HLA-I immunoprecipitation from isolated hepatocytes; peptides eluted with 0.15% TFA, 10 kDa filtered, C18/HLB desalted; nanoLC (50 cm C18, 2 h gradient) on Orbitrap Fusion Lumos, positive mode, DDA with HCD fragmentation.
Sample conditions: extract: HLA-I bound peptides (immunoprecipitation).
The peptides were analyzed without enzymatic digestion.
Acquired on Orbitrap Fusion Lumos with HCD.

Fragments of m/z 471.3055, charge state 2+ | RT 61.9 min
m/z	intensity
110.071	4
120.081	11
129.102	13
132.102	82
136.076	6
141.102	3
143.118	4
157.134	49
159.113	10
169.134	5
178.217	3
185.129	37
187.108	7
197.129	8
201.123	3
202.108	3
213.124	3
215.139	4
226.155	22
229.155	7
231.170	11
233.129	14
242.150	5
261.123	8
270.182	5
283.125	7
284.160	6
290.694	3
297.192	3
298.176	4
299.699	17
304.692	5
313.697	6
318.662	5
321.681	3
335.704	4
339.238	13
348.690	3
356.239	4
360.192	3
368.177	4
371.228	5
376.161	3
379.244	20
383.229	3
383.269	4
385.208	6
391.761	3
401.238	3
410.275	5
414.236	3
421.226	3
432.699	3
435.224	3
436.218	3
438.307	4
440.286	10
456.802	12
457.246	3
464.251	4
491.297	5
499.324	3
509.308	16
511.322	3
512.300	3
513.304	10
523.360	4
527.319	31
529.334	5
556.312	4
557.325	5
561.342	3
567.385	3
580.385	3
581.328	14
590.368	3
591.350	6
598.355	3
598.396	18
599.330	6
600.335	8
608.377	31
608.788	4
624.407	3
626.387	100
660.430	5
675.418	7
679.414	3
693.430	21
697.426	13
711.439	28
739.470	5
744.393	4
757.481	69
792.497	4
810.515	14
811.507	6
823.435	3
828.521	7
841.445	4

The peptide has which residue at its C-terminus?
L/I, leucine or isoleucine.

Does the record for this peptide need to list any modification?
Modifications to report: none.

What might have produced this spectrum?
IAPKITSVI
Probability correct: 99%

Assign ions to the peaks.
132.10: y1, 157.13: a2, 185.13: b2, 197.13: b4-NH3++, 231.17: y2, 297.19: internal APK, 339.24: internal PKI, 379.24: y7++, 401.24: y4-H2O, 410.28: b4, 440.29: internal PKIT, 523.36: b5, 527.32: internal PKITS, 624.41: b6, 626.39: internal PKITSV, 660.43: y6, 693.43: b7-H2O, 711.44: b7, 739.47: y7-H2O, 757.48: y7, 792.50: b8-H2O, 810.52: b8, 828.52: y8

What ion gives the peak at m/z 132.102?
m/z 132.102 = y1; the last residue (I), charge 1+.

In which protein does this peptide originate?
Msx2-interacting protein (SPEN, Q96T58), residues 2614 to 2622.

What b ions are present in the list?
b2, b4, b5, b6, b7 and b8.

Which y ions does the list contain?
y1, y2, y6, y7 and y8.